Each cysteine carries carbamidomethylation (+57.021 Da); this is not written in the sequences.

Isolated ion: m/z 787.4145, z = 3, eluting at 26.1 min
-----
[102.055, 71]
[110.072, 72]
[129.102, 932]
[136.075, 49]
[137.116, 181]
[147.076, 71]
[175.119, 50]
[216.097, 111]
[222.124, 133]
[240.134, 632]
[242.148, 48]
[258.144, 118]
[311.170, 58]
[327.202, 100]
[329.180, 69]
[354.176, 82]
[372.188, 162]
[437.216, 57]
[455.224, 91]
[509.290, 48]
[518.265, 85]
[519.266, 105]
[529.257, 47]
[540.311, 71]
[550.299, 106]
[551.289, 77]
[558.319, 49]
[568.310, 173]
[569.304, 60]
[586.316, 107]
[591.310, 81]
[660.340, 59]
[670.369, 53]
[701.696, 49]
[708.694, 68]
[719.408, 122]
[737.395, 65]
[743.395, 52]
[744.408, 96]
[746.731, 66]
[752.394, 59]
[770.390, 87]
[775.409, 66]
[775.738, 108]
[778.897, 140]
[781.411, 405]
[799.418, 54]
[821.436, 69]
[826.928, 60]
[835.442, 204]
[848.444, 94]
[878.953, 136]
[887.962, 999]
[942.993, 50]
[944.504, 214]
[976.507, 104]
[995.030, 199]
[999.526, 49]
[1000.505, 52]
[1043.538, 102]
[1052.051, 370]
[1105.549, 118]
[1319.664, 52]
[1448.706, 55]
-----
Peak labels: 591.31 y5+, 719.41 y6+, 848.44 y7+, 976.51 y8+, 1105.55 y9+, 1319.66 y11+, 660.34 y11++, 1448.71 y12+, 887.96 y15++, 944.50 y16++, 995.03 y17++, 1052.05 y18++, 258.14 b2+, 372.19 b3+, 586.32 b5+, 878.95 y15-H2O++, 1043.54 y18-NH3++, 240.13 b2-H2O+, 354.18 b3-H2O+, 455.22 b4-H2O+, 568.31 b5-H2O+, 102.06 a1+, 781.41 precursor-H2O+++, 216.10 internal NT, 311.17 internal NTL-H2O, 327.20 internal PTK, 329.18 internal NTL
Candidate: EKNTLPTKETIEQEKRSEIS, 0.99
Mods: none
Matched intensity: 57%
From protein: Thymosin beta-10 (TMSB10, P63313)
Order not shown by the fragments: E1-K2, P6-K8, T10-I11, R16-S20

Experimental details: The sample analysed here came from Homo sapiens. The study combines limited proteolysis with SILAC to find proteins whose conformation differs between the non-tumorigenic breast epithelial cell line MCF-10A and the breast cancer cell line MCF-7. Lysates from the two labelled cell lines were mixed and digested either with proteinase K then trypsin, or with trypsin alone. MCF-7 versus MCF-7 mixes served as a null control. Conditions of this sample: material: cell lysate; method: SILAC, Q Exactive; silac pair: MCF-10A vs MCF-7. Fragmentation used: HCD.